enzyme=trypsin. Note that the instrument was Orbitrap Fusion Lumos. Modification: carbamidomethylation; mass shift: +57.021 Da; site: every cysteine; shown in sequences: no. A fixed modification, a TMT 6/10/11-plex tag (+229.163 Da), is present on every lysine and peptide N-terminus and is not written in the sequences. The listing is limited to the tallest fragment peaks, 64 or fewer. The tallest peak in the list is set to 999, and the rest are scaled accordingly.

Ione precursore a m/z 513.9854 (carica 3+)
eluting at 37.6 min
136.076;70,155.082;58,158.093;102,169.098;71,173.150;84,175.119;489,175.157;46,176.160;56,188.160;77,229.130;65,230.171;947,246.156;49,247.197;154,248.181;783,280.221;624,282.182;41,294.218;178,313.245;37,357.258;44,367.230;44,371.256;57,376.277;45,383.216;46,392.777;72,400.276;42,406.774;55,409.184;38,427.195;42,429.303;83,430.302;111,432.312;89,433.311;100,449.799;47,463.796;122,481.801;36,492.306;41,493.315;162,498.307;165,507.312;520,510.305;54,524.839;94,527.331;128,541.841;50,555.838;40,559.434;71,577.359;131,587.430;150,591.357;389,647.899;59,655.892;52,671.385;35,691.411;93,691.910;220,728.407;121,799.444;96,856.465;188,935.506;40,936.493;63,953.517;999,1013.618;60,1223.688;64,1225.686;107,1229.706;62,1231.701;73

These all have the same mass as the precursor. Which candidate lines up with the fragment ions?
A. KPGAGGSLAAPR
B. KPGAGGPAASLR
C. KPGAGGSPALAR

C fits best.

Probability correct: 99%
Annotated peaks: 155.082 internal-PG, 158.093 y1-NH3, 169.098 internal-PA, 175.119 y1, 229.130 y2-NH3, 230.171 intact tag, 246.156 y2, 282.182 internal-PAL, 294.218 b1²⁺, 371.256 b3²⁺, 406.774 b4²⁺, 427.195 internal-PGAGGS, 463.796 b6²⁺, 498.307 b7-H2O²⁺, 507.312 b7²⁺, 510.305 y5-NH3, 527.331 y5, 555.838 b8²⁺, 559.434 a1, 587.430 b1, 591.357 b9²⁺, 647.899 b10²⁺, 671.385 y7, 728.407 y8, 799.444 y9, 856.465 y10, 935.506 y11-H2O, 936.493 y11-NH3, 953.517 y11, 1013.618 b7